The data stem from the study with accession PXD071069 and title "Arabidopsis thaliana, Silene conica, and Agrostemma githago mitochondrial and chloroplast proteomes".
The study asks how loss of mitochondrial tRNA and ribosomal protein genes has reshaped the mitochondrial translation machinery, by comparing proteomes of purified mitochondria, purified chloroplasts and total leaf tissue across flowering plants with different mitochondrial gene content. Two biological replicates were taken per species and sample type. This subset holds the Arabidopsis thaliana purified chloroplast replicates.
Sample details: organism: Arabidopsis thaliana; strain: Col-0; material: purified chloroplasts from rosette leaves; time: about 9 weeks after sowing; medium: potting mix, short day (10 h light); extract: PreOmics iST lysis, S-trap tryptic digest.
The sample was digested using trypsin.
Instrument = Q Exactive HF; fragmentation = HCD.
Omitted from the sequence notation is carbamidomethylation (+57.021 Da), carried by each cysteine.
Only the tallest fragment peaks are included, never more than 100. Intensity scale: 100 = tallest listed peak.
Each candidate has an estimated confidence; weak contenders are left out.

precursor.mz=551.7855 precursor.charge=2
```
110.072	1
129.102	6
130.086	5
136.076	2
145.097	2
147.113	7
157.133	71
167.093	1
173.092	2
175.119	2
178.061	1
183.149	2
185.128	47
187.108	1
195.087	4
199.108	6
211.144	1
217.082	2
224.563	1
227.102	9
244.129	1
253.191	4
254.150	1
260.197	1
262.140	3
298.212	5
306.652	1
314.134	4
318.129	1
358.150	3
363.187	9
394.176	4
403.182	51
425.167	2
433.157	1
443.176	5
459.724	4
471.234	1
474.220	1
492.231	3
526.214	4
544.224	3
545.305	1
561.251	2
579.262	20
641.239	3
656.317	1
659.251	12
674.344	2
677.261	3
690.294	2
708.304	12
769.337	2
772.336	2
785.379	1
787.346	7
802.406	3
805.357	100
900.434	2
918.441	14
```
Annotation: y1 +K 147.113, y2 +D 262.140, y3 +T 363.187, y4 +E 492.231, y5 +S 579.262, y6 +E 708.304, y7 +P 805.357, y7²⁺ 403.182, y8 +L 918.441, y8²⁺ 459.724, b2 +AL 185.128, b3 +L 298.212, y1-H2O 129.102, y1-NH3 130.086, y2-H2O 244.129, y4-H2O 474.220, y5-H2O 561.251, y6-H2O 690.294, y7-H2O 787.346, y7-H2O²⁺ 394.176, y8-H2O 900.434, a2 157.133, internal-LP-CO 183.149, internal-PE-CO 199.108, internal-LP 211.144, internal-ES 217.082, internal-PE 227.102, internal-PES 314.134, internal-SET 318.129, internal-SETD 433.157, internal-PESE 443.176, internal-PESET 544.224, internal-PESETD 659.251
Candidate peptides: {"ALLPESETDK": "almost certain"}
Calculated mass: 1101.5554 Da
Matched intensity: 89%
Observed mass: 1101.556 Da